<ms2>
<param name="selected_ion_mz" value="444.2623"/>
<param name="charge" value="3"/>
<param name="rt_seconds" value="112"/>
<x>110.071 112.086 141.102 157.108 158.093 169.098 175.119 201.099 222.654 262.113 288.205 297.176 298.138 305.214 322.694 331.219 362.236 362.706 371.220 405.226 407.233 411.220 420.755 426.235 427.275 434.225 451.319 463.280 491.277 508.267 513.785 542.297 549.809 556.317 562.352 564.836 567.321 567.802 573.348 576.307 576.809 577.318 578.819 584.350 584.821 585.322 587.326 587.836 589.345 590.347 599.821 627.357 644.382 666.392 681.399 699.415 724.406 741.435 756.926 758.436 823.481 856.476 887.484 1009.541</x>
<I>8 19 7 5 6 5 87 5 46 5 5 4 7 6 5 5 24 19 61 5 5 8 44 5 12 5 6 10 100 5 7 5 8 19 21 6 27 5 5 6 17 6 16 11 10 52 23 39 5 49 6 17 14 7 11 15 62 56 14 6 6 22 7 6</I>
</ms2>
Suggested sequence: [TMTpro]-GEVPAELRR, probability 99%
Mods: a TMTpro tag on the N-terminus
Mass error: -2.9 ppm
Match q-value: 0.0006
From protein: NSFL1 cofactor p47 (NSFL1C, Q9UNZ2)
Residues the ladder does not order: none
Ion assignments:
* 112.09 = R-NH3 immonium
* 141.10 = internal PA-CO
* 157.11 = y1-H2O
* 158.09 = y1-NH3
* 169.10 = internal PA
* 175.12 = y1
* 222.65 = y3++
* 298.14 = internal PAE
* 305.21 = cleaved tag
* 322.69 = y5++
* 331.22 = y2
* 362.24 = b1
* 362.71 = y6-NH3++
* 371.22 = y6++
* 411.22 = internal PAEL
* 420.76 = y7++
* 427.28 = y3-NH3
* 463.28 = a2
* 491.28 = b2
* 556.32 = y4-NH3
* 562.35 = a3
* 567.32 = internal PAELR
* 573.35 = y4
* 590.35 = b3
* 627.36 = y5-NH3
* 644.38 = y5
* 724.41 = y6-NH3
* 741.44 = y6
* 758.44 = b5
* 823.48 = y7-NH3
* 887.48 = b6

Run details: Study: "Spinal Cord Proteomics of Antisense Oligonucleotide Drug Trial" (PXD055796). Taxon: Homo sapiens. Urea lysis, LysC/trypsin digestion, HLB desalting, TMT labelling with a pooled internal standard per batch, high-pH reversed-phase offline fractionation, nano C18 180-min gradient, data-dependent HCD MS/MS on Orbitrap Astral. Peptides were generated by digestion with trypsin. Spectra were acquired by HCD fragmentation; the instrument was Orbitrap Astral.